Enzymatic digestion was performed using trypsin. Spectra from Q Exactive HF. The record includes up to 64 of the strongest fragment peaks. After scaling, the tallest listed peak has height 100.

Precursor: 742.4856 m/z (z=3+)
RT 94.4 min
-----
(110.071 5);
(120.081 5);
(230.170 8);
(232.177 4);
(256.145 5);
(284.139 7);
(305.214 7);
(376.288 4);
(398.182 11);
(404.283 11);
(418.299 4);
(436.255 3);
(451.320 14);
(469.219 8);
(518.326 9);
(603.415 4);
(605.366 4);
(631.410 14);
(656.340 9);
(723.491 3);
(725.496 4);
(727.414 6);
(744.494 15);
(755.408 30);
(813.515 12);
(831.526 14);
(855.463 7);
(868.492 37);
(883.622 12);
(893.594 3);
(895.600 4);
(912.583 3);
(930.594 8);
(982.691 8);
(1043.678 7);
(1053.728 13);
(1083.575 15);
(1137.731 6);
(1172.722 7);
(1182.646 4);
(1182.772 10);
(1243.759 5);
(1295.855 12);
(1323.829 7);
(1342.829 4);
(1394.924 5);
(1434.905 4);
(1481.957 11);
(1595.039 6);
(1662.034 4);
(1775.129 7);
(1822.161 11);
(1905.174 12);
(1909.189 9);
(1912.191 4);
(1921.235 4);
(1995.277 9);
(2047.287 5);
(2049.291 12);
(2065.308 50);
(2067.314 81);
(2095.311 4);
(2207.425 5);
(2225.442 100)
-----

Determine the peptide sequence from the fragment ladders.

Precursor neutral mass is 2224.435 Da (m/z 742.4856, charge state 3+).

The y-ion series, read from the C-terminus, with a start of 19.018 (water plus a proton):
y1 451.320: +432.302 = K(+304.21)
y2 883.622: +432.302 = K(+304.21)
y3 982.691: +99.069 = V
y4 1053.728: +71.037 = A
y5 1182.772: +129.044 = E
y6 1295.855: +113.083 = L/I
y7 1394.924: +99.069 = V
y8 1481.957: +87.033 = S
y9 1595.039: +113.082 = L/I
y11 1822.161: +227.122 = a gap that may be A + R, or L/I + N, or Q + V (this step gives no order)
From the final y ion to the whole peptide (MH+): 403.28 = V with the terminal +304.21

Reading from the N-terminal end, the b series starts at a proton (1.007):
b1 404.283: +403.276 = V with the terminal +304.21
b2 518.326: +114.043 = N
b3 631.410: +113.084 = L/I
b4 744.494: +113.084 = L/I
b5 831.526: +87.032 = S
b6 930.594: +99.068 = V
b7 1043.678: +113.084 = L/I
b8 1172.722: +129.044 = E
b9 1243.759: +71.037 = A
b10 1342.829: +99.070 = V
b11 1775.129: +432.300 = K(+304.21)
Step from the final b ion to the whole peptide (MH+ - H2O): 432.30 = K(+304.21)

The matched peptide is (+304.21)-VNLLSVLEAVK(+304.21)K(+304.21), calculated mass 2224.434 Da. The masses do not tell L from I, so that choice is not read from the ladders.

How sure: 0.99
Assignments:
  305.214 intact tag
  376.288 a1
  404.283 b1
  451.320 y1
  518.326 b2
  603.415 a3
  631.410 b3
  744.494 b4
  813.515 b5-H2O
  831.526 b5
  883.622 y2
  912.583 b6-H2O
  930.594 b6
  982.691 y3
  1043.678 b7
  1053.728 y4
  1172.722 b8
  1182.772 y5
  1243.759 b9
  1295.855 y6
  1342.829 b10
  1394.924 y7
  1481.957 y8
  1595.039 y9
  1775.129 b11
  1822.161 y11
  2225.442 precursor